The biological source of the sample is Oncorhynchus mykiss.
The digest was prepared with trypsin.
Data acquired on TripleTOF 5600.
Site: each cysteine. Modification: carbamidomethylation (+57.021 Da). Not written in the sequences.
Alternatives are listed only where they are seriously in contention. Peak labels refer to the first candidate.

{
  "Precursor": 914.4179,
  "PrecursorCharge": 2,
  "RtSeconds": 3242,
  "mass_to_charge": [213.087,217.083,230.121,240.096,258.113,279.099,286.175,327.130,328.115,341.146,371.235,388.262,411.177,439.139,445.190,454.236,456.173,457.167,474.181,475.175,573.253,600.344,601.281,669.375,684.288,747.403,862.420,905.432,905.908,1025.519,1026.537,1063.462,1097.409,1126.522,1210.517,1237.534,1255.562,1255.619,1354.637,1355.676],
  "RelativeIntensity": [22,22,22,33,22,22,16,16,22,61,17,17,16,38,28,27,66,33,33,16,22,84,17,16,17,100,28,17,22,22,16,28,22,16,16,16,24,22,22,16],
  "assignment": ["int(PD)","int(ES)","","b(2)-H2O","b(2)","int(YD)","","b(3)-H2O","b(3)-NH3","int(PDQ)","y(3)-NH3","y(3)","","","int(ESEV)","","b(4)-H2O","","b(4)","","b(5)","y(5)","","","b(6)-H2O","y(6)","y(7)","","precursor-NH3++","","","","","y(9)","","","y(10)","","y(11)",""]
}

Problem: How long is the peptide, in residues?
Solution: It contains 15 residues.

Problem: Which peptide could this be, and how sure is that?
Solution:
1. QESEVETYDFPDQIK 99%

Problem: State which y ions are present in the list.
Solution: y3, y5, y6, y7, y9, y10 and y11.

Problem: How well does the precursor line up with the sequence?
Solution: Calculated m/z: 914.4178; error: +0.1 ppm.

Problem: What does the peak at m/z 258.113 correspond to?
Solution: The ion observed at m/z 258.113 is b(2). It represents the first 2 residues (QE), charge 1+.

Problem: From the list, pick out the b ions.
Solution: b2, b4 and b5.